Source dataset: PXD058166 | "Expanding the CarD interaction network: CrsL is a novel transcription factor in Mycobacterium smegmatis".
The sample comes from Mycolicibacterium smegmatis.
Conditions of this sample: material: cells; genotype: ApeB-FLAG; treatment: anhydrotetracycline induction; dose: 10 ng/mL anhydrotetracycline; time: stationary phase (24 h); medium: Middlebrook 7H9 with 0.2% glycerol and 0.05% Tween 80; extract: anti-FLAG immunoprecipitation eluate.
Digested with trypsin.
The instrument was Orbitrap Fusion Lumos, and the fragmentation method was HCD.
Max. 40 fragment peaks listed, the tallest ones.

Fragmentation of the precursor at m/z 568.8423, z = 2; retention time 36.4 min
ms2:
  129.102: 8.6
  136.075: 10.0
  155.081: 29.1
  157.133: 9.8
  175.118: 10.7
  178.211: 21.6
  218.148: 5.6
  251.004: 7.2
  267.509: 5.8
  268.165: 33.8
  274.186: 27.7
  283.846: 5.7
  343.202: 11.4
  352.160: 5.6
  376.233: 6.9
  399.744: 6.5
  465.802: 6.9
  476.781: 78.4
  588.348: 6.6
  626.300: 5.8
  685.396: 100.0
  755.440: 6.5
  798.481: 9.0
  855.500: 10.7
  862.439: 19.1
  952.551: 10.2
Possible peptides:
1) IAPGLPSNVIR (confidence 99%)
Mods: none
Chemical formula: C51H89N15O14
Theoretical neutral mass: 1135.6713 Da
Bonds covered: 6 of 10
From protein: Indole-3-glycerol phosphate synthase (trpC, A0QX95)
Position in protein: 206-216
Protein's organism: Mycolicibacterium smegmatis
Order taken from the database: I1-A2, S7-I10
Ions assigned: 175.118 -> y1, 588.348 -> y5, 685.396 -> y6, 343.202 -> y6^2, 798.481 -> y7, 399.744 -> y7^2, 855.500 -> y8, 952.551 -> y9, 476.781 -> y9^2, 157.133 -> a2, 155.081 -> int. PG, 268.165 -> int. PGL